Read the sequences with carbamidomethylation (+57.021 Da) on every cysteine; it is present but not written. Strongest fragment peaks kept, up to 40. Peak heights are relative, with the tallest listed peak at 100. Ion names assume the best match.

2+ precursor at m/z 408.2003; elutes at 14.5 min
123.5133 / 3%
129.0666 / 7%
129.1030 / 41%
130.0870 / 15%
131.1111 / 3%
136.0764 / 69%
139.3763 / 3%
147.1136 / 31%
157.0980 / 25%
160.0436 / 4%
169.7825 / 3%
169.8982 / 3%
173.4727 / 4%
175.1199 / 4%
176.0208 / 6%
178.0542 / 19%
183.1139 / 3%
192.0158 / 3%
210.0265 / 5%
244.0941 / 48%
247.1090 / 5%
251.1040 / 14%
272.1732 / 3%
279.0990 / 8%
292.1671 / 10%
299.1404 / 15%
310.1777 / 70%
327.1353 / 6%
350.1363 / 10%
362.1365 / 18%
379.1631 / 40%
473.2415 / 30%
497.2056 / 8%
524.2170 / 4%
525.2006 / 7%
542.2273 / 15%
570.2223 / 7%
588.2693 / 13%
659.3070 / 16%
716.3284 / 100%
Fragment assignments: y_1 (147.1136) | y_2 (310.1777) | y_3 (473.2415) | y_4 (588.2693) | y_5 (659.3070) | y_6 (716.3284) | b_2 (157.0980) | y_1-NH3 (130.0870) | y_2-H2O (292.1671) | a_2 (129.1030) | internal GA (129.0666) | internal GAD (244.0941) | internal DY-CO (251.1040) | internal DY (279.0990) | internal YY-CO (299.1404) | internal YY (327.1353) | internal ADY (350.1363) | immonium Y (136.0764)
Peptide matches:
- VGADYYK 99%
Modifications: none; Chemical formula: C38H54N8O12; Precursor error: -0.1 ppm; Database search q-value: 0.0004; Observed mass: 814.386 Da

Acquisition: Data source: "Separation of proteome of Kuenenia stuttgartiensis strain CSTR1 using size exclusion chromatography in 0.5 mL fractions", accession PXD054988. Sample species: Candidatus Kuenenia stuttgartensis. Sample conditions: run type: fraction series; strain: CSTR1; material: cell extract; extract: size exclusion fraction F18 (0.5 mL); fraction: F18. The sample was digested using trypsin. These are HCD spectra acquired on Orbitrap Fusion.